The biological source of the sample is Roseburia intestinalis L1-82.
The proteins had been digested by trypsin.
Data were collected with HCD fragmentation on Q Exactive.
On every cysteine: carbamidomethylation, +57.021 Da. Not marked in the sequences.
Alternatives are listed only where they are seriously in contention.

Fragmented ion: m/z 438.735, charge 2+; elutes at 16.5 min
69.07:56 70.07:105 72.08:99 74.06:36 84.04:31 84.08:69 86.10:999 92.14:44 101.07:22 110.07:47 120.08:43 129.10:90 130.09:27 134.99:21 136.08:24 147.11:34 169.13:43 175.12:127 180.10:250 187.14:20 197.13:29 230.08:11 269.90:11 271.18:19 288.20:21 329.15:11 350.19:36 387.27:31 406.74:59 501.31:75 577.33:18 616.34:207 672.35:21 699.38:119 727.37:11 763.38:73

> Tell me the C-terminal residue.
R, arginine.

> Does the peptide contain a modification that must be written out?
Yes, this peptide has oxidation on M2.

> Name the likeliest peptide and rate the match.
IM(+15.99)DNVLR
Probability: 0.99

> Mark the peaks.
Imm-L/I: 86.10
y_5: 616.34
y_1: 175.12
y_6-64: 699.38
Imm-V: 72.08
y_4: 501.31
y_6: 763.38
precursor-64^2: 406.74
y_3: 387.27
b_2-64: 197.13
y_2: 288.20
y_2-17: 271.18
internal DN: 230.08
internal DNV: 329.15